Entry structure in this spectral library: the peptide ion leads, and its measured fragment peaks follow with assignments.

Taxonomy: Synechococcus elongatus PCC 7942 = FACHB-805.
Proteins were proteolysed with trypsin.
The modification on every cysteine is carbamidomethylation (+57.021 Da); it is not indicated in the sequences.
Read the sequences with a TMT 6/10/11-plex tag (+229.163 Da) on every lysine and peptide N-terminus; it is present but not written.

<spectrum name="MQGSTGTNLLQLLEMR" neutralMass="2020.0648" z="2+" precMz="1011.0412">
<mass>110.07 112.09 120.08 136.08 143.12 155.08 158.09 159.09 171.11 173.15 175.12 175.16 176.16 181.10 183.15 185.09 186.15 188.16 197.13 199.11 211.14 213.09 226.12 227.10 230.17 232.14 242.15 243.13 248.18 289.13 306.16 315.26 333.22 340.19 343.25 345.20 355.23 359.21 361.21 376.28 430.29 435.20 437.72 458.28 461.28 489.27 489.36 505.32 531.28 531.78 546.29 548.29 559.33 560.29 587.32 633.32 661.37 671.39 700.41 717.40 731.42 732.42 734.37 789.43 828.47 830.48 837.45 892.44 902.51 929.56 944.51 989.53 1002.53 1006.48 1015.60 1119.57 1143.59 1153.58 1200.65 1232.65 1287.71 1360.71 1388.75 1389.77 1474.80 1475.79 1527.78 1528.79 1532.81 1533.81 1660.87 1661.88 1791.91 1792.92 1820.93 1846.92 1847.93 1862.94 1863.95 1864.95</mass>
<int>31 6 14 24 5 5 9 4 4 8 39 3 5 4 6 4 6 7 4 4 7 4 6 5 100 5 6 5 38 5 26 4 19 3 6 10 5 6 23 21 4 4 3 6 7 14 4 3 4 4 8 5 3 9 9 9 5 4 4 6 4 4 6 4 4 6 5 5 5 4 3 5 7 16 3 12 5 4 5 7 5 5 4 4 3 4 4 4 10 13 7 10 5 7 3 4 6 3 18 25</int>
<annotation>"" "immonium R-17" "" "" "" "" "y1-17" "" "" "" "y1" "" "" "" "" "" "" "" "" "" "" "" "" "" "intact tag" "" "" "" "" "y2-17" "y2" "" "a1" "" "" "" "internal LLQ" "" "b1" "" "" "y3" "" "" "a2" "b2" "" "" "" "" "b3" "y4" "" "" "" "b4" "y5" "" "" "" "" "" "b5" "y6" "" "" "" "b7" "y7" "" "" "" "parent-17^2" "b8" "y8" "b9" "" "" "" "b10" "y11" "b11" "y12" "y12 isotope" "" "y13" "" "" "y14" "y14 isotope" "y15" "y15 isotope" "" "" "" "" "" "" "" ""</annotation>
</spectrum>
Est. probability: 99%

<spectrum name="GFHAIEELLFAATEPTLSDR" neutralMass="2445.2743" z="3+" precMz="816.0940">
<mass>110.07 112.09 115.09 120.08 136.08 143.12 157.11 158.09 171.11 173.15 175.12 183.15 201.12 217.13 230.17 232.14 242.19 245.13 248.18 286.16 321.68 331.22 351.21 359.21 365.21 376.28 378.22 405.22 442.75 458.28 473.27 478.76 493.27 507.27 529.81 535.30 543.81 563.81 571.32 573.31 595.29 595.33 609.33 625.33 630.85 642.36 644.85 659.34 680.39 687.39 688.36 694.39 712.38 744.91 749.72 755.40 758.05 758.91 764.06 769.90 780.43 781.40 793.46 794.44 795.74 796.08 798.41 801.42 804.41 810.09 810.42 818.90 827.41 859.43 907.47 908.48 918.45 926.49 928.97 937.48 956.51 989.49 1013.53 1059.53 1067.02 1069.59 1115.06 1136.56 1145.07 1145.58 1182.69 1207.60 1212.66 1213.14 1273.63 1288.69 1402.73 1474.71 1476.71 1561.76</mass>
<int>13 12 9 25 15 15 6 10 7 6 47 10 6 9 48 6 6 8 24 19 29 13 6 25 15 14 11 14 24 12 6 6 7 66 10 8 9 20 11 53 15 10 19 6 17 15 33 17 12 9 23 26 21 10 9 7 8 26 68 6 22 7 30 6 22 57 6 23 11 25 100 16 16 27 9 12 10 11 12 11 19 13 8 19 9 10 12 11 6 15 6 16 6 6 7 7 7 20 13 8</int>
<annotation>"immonium H" "immonium R-17" "" "immonium F" "" "" "y1-18" "y1-17" "" "" "y1" "" "" "" "intact tag" "" "" "" "" "b3^2" "b4^2" "" "" "" "" "" "b5^2" "" "b6^2" "" "" "" "" "b7^2" "" "" "" "b8^2" "b3" "" "y11-18^2" "" "" "" "" "b4" "" "" "" "" "y6" "" "" "" "" "" "" "" "" "" "" "" "" "" "" "" "" "" "" "" "parent-17^3" "" "" "" "" "" "y8" "" "" "" "" "y9" "b7" "" "" "" "" "" "" "" "" "y11" "" "" "" "" "" "" "" ""</annotation>
</spectrum>
Est. probability: 98%

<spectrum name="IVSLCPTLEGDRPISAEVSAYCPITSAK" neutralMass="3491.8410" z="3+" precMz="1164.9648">
<mass>110.07 112.09 136.08 155.13 156.12 173.15 175.12 183.15 186.15 188.16 211.14 211.70 211.71 230.17 248.18 315.26 343.25 365.24 371.17 376.28 393.23 400.75 414.33 442.32 447.31 456.34 464.27 529.35 534.35 577.36 614.44 624.43 635.39 642.44 711.46 774.47 785.93 786.42 793.43 800.49 802.47 815.41 845.53 895.49 906.51 929.54 952.03 987.55 998.58 1000.57 1005.56 1034.55 1040.06 1066.54 1082.10 1084.58 1093.09 1107.58 1112.58 1112.92 1126.08 1126.59 1134.96 1145.28 1150.28 1153.94 1158.95 1163.12 1168.63 1239.67 1242.70 1245.16 1308.68 1311.17 1324.67 1326.70 1330.65 1342.70 1346.19 1350.72 1414.75 1417.71 1425.76 1426.21 1458.75 1515.29 1526.27 1543.30 1550.81 1567.80 1575.81 1590.80 1632.35 1639.85 1652.89 1659.36 1659.86 1667.87 1668.37 1923.01</mass>
<int>8 3 4 3 5 8 14 6 4 5 4 4 35 100 20 27 39 5 4 32 14 5 5 29 12 4 8 24 21 7 3 5 25 16 4 9 4 7 14 20 23 9 33 4 3 6 3 5 8 4 10 10 19 4 5 4 13 4 4 10 6 10 4 6 4 4 13 5 6 4 6 6 6 6 6 9 4 4 8 17 8 3 5 6 5 6 8 4 7 3 11 4 5 4 4 4 11 4 24 6</int>
<annotation>"" "immonium R-17" "immonium Y" "" "" "" "" "internal PI-28" "" "" "internal PI" "" "" "intact tag" "" "a1" "b1" "" "internal LCP" "y1" "" "" "a2" "b2" "y2" "" "" "b3" "y3" "" "a4" "b4-18" "y4" "b4" "" "a5" "b12^2" "b12^2 isotope" "" "" "b5" "" "y6" "" "" "" "" "y7-18" "" "b7" "y7" "b17^2" "y17^2" "" "" "" "" "" "" "" "y19^2" "y19^2 isotope" "" "" "" "" "parent-18^3" "b20^2" "y8" "y9" "b9" "" "y10-18" "" "b22^2" "y10" "" "" "y23^2" "" "b11" "y24-17^2" "y11" "y24^2" "" "" "y26^2" "" "" "" "y27^2" "" "" "" "" "" "" "" "" "y16"</annotation>
</spectrum>
Est. probability: 90%

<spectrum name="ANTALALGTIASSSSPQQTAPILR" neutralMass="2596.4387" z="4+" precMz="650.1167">
<mass>110.07 112.09 115.09 120.08 136.08 157.06 157.13 158.09 159.08 173.15 175.12 183.15 185.13 187.14 198.12 199.11 211.14 226.12 226.16 227.10 228.10 230.17 243.15 244.09 245.18 248.18 249.67 254.15 271.18 272.16 288.20 294.17 309.19 325.19 334.20 350.71 351.68 354.18 376.28 384.19 386.23 401.22 415.25 433.30 442.77 450.75 454.77 459.77 463.31 471.28 473.33 476.31 481.31 498.34 503.79 512.30 516.29 520.33 555.35 556.33 559.34 569.35 569.38 587.34 589.68 594.30 599.01 604.86 617.30 617.38 627.38 636.71 642.38 655.36 669.73 670.43 700.42 702.36 771.46 780.44 781.45 798.48 801.43 876.42 884.54 895.94 898.52 900.50 909.51 926.54 941.56 955.06 989.51 1023.59 1042.61 1056.59 1110.63 1197.66 1284.69 1371.72</mass>
<int>64 5 15 14 38 7 9 5 8 5 38 10 11 10 8 5 8 31 10 7 5 47 6 5 11 86 6 23 8 9 9 11 13 7 5 20 5 11 16 7 19 24 6 5 10 15 6 7 8 6 13 6 11 44 9 13 19 15 28 7 5 5 31 75 7 5 32 7 5 66 7 14 6 6 9 42 73 34 100 7 8 44 33 10 20 8 5 18 12 12 10 5 7 38 9 14 7 7 6 6</int>
<annotation>"" "immonium R-17" "" "" "" "" "" "y1-17" "" "" "y1" "" "" "" "" "" "" "" "" "" "" "intact tag" "" "" "" "" "y4^2" "internal LGT-18" "y2-17" "internal LGT" "y2" "" "" "" "" "" "" "internal PQQ" "" "" "" "" "b2" "" "" "" "y8-18^2" "" "" "" "" "" "y4-17" "y4" "y9-17^2" "y9^2" "b3" "" "" "" "a4" "" "y5" "b4" "" "" "" "" "" "" "" "" "" "" "" "y6" "b5" "" "b6" "" "y7-17" "y7" "" "" "b7" "" "" "" "y8-17" "y8" "b8" "" "" "y9" "b9" "" "y10" "y11" "y12" "y13"</annotation>
</spectrum>
Est. probability: 99%

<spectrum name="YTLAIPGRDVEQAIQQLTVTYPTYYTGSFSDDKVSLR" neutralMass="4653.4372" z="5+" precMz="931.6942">
<mass>110.07 120.08 136.08 146.09 155.08 158.09 159.09 169.13 171.11 173.13 175.12 181.10 183.11 197.13 199.11 201.12 212.10 214.16 215.14 225.12 227.10 230.17 237.12 239.11 240.10 242.15 248.18 257.12 265.12 284.12 284.16 302.17 308.16 325.19 343.25 344.16 362.17 370.21 375.24 376.28 391.69 393.23 416.28 436.22 473.80 494.28 497.24 525.24 607.37 671.71 678.40 709.40 720.39 722.91 743.08 770.91 771.41 782.38 786.93 791.49 808.45 822.45 831.56 852.44 865.00 865.50 878.99 894.17 910.55 925.81 929.03 933.97 943.02 946.59 951.53 966.50 984.50 993.05 1007.05 1024.02 1033.03 1063.60 1105.11 1105.62 1114.12 1114.55 1148.64 1165.08 1205.17 1214.61 1222.62 1265.14 1265.64 1318.66 1439.77 1540.82 1703.88 1908.92 1910.92 2065.05</mass>
<int>13 19 48 6 5 4 5 5 9 13 25 14 6 9 15 13 4 5 7 4 7 44 12 7 10 10 28 13 6 5 12 5 5 13 6 12 11 5 6 20 5 10 12 5 7 5 6 4 10 7 34 4 11 17 6 11 13 5 48 30 13 96 18 17 6 9 73 5 28 4 7 16 55 12 7 4 8 8 39 9 100 10 8 13 6 15 5 16 6 6 4 7 13 5 14 12 11 6 5 8</int>
<annotation>"" "immonium F" "immonium Y" "" "internal PG" "y1-17" "" "" "internal PT-28" "internal TV-28" "y1" "internal PT-18" "internal TV-18" "internal TL-18" "internal PT" "internal TV" "" "internal IQ-28" "internal TL" "" "" "intact tag" "internal TY-28" "" "" "internal IQ" "" "internal QQ" "internal TY" "" "internal TVT-18" "internal TVT" "" "" "" "internal TYP-18" "internal TYP" "internal IQQ" "y3" "" "" "b1" "y5^2" "" "y6^2" "b2" "" "internal YPTY" "b3" "" "b4" "" "y11^2" "b11^2" "" "y12^2" "y12^2 isotope" "" "b12^2" "b5" "" "b13^2" "y5" "y13^2" "" "" "b14^2" "" "" "" "" "y14^2" "b15^2" "y6" "" "" "y15^2" "" "b16^2" "y16-18^2" "y16^2" "b17^2" "b18-18^2" "b18-18^2 isotope" "b18^2" "y17^2" "y8" "y18^2" "b20-18^2" "y19^2" "" "y20^2" "y20^2 isotope" "" "y11" "y12" "y13" "" "" "y16"</annotation>
</spectrum>
Est. probability: 99%